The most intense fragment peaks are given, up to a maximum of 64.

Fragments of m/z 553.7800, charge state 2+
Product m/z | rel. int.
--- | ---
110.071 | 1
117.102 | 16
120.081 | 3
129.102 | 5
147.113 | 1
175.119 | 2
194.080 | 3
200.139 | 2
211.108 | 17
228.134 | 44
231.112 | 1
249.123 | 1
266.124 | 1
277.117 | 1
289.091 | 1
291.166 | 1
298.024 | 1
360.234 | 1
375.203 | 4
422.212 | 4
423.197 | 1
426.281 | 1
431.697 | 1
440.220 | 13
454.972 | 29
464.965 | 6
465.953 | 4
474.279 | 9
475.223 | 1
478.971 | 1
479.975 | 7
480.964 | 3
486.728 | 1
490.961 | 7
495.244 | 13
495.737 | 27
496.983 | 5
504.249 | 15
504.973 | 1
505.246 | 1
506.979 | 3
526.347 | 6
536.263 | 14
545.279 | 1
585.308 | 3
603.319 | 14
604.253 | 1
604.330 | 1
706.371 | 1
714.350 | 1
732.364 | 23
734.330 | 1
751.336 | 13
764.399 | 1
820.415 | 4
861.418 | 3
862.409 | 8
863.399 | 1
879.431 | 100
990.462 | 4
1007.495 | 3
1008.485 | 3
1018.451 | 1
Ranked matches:
#1 VQFEENGRK, 90%
PTMs: none
Monoisotopic mass: 1105.5516 Da
Intensity explained: 67%
Cleavages seen: 7 of 8
Species: Homo sapiens
Residues the ladder does not order: G7-R8
Peak identities: 879.431 -> y7 | 228.134 -> b2 | 495.737 -> y8-NH3++ | 732.364 -> y6 | 211.108 -> b2-NH3 | 504.249 -> b4 | 603.319 -> y5 | 440.220 -> y7++ | 495.244 -> y8-H2O++ | 474.279 -> y4 | 862.409 -> y7-NH3 | 129.102 -> y1-H2O | 375.203 -> b3 | 990.462 -> y8-NH3 | 120.081 -> imm. F | 1007.495 -> y8 | 861.418 -> y7-H2O | 585.308 -> y5-H2O | 200.139 -> a2 | 147.113 -> y1 | 277.117 -> internal FE | 714.350 -> y6-H2O | 249.123 -> internal FE-CO | 360.234 -> y3

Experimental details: Derived from Homo sapiens. MS/MS fragmentation: HCD.